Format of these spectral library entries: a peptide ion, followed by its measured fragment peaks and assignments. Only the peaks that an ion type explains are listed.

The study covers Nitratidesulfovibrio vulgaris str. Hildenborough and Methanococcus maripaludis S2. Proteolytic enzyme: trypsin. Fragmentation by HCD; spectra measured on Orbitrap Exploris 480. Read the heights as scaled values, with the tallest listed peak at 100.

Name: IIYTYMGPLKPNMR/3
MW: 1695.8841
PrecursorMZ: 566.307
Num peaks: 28
136.076 44 Y immonium
175.120 7 y1+
199.181 100 a2+
227.176 36 b2+
237.124 20 int(YT-CO)
247.109 10 int(YT-H2O)
265.120 19 int(YT)
268.166 4 int(GPL)
410.172 23 int(YTY-H2O)
428.182 10 int(YTY)
428.251 10 y7++
456.759 29 y8++
517.256 48 y4+
522.280 25 y9++
603.812 35 y10++
645.349 15 y5+
654.336 35 y11++
726.861 6 y12-H2O++
727.361 7 y12-NH3++
735.868 70 y12++
758.437 5 y6+
792.408 25 y13++
855.491 35 y7+
895.485 4 y8-NH3+
912.513 65 y8+
1043.553 29 y9+
1206.620 13 y10+
1307.655 5 y11+
Reliability: high

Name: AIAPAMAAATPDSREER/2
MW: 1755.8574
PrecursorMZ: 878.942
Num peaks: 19
175.120 25 y1+
185.129 17 b2+
304.163 38 y2+
442.213 14 int(PAMAA)
502.230 10 int(SREE)
513.251 10 int(PAMAAA)
676.340 55 y5+
742.848 15 y14-NH3++
750.407 10 b9-H2O+
751.360 100 y14++
786.880 46 y15++
869.458 13 b10+
869.936 35 parent-H2O++
871.401 17 y7-NH3+
888.424 14 y7+
1043.479 10 y9-NH3+
1060.499 10 y9+
1131.544 11 y10+
1453.714 20 b15+
Reliability: high

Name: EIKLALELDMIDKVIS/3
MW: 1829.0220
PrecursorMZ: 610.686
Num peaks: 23
102.055 24 a1+
104.053 62 M immonium
106.050 100 y1+
215.139 34 a2+
219.134 28 y2+
229.119 25 int(LD)
244.131 65 int(DK)
357.213 28 int(IDK)
456.283 65 int(IDKV)
484.313 21 b4+
537.342 50 b5-H2O+
555.352 61 b5+
561.326 52 y5+
650.426 61 b6-H2O+
668.435 39 b6+
674.411 42 y6+
779.469 54 b7-H2O+
806.453 32 b14++
1007.586 26 b9-H2O+
1025.588 68 b9+
1156.629 25 b10+
1269.706 24 b11+
1384.742 37 b12+
Reliability: high